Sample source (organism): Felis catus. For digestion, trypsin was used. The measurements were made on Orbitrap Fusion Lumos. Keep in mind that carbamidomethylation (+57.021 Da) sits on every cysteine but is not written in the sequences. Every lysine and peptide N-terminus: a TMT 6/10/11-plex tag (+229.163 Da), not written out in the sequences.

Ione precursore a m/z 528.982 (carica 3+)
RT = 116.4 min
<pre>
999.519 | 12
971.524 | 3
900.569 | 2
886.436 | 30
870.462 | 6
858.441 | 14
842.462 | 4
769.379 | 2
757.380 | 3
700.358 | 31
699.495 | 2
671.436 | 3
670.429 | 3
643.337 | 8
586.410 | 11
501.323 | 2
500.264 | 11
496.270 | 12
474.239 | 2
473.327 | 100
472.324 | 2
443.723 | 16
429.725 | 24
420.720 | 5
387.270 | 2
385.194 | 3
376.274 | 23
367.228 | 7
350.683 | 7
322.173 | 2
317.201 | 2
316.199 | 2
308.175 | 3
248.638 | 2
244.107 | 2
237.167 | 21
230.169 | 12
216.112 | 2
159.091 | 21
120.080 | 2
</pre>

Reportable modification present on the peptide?
Nope.

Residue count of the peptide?
9 residues long.

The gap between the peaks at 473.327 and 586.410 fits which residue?
The observed gap, 113.083, agrees with the residue mass of leucine or isoleucine (L/I), 113.084.

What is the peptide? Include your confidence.
HEFGWLLPK
Assignment confidence: 0.99

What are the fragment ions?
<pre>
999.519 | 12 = b6
971.524 | 3 = a6
900.569 | 2 = n/a
886.436 | 30 = b5
870.462 | 6 = n/a
858.441 | 14 = a5
842.462 | 4 = n/a
769.379 | 2 = n/a
757.380 | 3 = n/a
700.358 | 31 = b4
699.495 | 2 = y4
671.436 | 3 = n/a
670.429 | 3 = n/a
643.337 | 8 = b3
586.410 | 11 = y3
501.323 | 2 = n/a
500.264 | 11 = b6^2
496.270 | 12 = b2
474.239 | 2 = n/a
473.327 | 100 = y2
472.324 | 2 = n/a
443.723 | 16 = b5^2
429.725 | 24 = n/a
420.720 | 5 = n/a
387.270 | 2 = n/a
385.194 | 3 = n/a
376.274 | 23 = y1
367.228 | 7 = b1
350.683 | 7 = b4^2
322.173 | 2 = b3^2
317.201 | 2 = n/a
316.199 | 2 = n/a
308.175 | 3 = n/a
248.638 | 2 = b2^2
244.107 | 2 = GW internal
237.167 | 21 = y2^2
230.169 | 12 = cleaved tag
216.112 | 2 = GW-CO internal
159.091 | 21 = W immonium
120.080 | 2 = F immonium
</pre>